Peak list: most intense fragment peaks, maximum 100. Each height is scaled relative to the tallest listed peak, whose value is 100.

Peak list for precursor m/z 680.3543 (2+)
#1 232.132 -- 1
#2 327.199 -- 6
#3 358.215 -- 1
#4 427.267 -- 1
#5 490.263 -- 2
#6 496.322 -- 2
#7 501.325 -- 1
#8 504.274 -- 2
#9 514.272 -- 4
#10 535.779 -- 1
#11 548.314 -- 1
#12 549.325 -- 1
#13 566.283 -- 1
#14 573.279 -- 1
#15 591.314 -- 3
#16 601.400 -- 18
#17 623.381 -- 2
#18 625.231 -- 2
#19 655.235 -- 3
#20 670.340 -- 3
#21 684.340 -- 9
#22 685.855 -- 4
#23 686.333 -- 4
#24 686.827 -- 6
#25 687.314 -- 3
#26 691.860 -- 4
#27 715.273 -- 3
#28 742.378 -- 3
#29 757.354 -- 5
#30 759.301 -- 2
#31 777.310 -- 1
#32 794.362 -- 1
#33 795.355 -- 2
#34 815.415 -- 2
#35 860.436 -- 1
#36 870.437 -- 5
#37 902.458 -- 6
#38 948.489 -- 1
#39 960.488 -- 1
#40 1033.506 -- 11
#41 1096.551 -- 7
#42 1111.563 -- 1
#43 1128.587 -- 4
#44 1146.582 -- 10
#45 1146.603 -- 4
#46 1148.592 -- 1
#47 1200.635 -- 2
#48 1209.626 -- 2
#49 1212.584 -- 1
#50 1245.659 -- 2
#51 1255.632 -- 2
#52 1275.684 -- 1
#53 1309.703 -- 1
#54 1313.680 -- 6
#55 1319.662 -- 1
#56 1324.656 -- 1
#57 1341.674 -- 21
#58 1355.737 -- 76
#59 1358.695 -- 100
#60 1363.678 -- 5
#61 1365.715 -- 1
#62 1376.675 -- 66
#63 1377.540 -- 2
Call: NVIYINETHTR
Confidence: 90%
Modified residues: none
Formula: C59H94N18O19
Precursor error: -0.2 ppm
Explained intensity: 11%
Cleavages seen: 6 of 10
Protein match: Glycerol-3-phosphate acyltransferase 1, mitochondrial (Gpam, Q61586)
Residues: 90-100
Marked peaks: [(327.199, "b_3"), (490.263, "b_4"), (514.272, "y_4"), (757.354, "y_6"), (870.437, "y_7"), (1033.506, "y_8"), (1128.587, "y_9-H2O"), (1146.582, "y_9"), (1245.659, "y_10")]

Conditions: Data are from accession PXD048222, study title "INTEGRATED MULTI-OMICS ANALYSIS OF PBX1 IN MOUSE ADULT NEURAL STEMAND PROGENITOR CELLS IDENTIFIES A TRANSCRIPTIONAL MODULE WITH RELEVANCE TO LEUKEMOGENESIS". The sample comes from Mus musculus. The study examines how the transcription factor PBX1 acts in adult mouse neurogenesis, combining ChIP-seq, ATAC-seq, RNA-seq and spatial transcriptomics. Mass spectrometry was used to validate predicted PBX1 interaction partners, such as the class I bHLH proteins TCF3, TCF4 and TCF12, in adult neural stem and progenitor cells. The sample was digested using trypsin. The experiment used timsTOF Pro 2 as its mass spectrometer. Fragment peaks have been charge-reduced to 1+ wherever their charge could be determined.